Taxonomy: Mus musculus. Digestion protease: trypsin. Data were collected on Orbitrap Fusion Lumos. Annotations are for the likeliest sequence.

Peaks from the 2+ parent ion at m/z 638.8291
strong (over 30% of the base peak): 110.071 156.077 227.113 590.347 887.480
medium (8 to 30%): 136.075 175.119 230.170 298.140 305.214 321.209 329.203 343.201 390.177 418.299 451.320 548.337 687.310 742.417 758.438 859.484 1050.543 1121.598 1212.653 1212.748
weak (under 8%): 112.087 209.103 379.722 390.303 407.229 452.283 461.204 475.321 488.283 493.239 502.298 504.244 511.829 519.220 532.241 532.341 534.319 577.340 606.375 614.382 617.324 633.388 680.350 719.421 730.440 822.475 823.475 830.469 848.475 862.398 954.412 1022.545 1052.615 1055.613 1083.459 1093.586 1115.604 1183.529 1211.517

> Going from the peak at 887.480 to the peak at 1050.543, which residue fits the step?
The difference is 163.063, which corresponds to tyrosine (Y), residue mass 163.063.

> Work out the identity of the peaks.
immonium H: 110.07
immonium Y: 136.08
y1+: 156.08
y2-H2O+: 209.10
y2+: 227.11
int PAE: 298.14
tag ion: 305.21
y3+: 390.18
a1+: 390.30
b1+: 418.30
int PAEY: 461.20
b2+: 475.32
y4+: 519.22
int PAEYA: 532.24
b3+: 590.35
y6+: 687.31
a5+: 730.44
b5+: 758.44
a6+: 859.48
b6+: 887.48
a7+: 1022.55
b7+: 1050.54

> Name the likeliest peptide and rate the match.
(+304.21)-LGDPAEYAH - very high, 99%

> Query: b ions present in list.
b1, b2, b3, b5, b6 and b7.

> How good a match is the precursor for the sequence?
That is an error of +1.3 ppm, since the calculated m/z is 638.8283.

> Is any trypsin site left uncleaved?
Missed cleavages: none.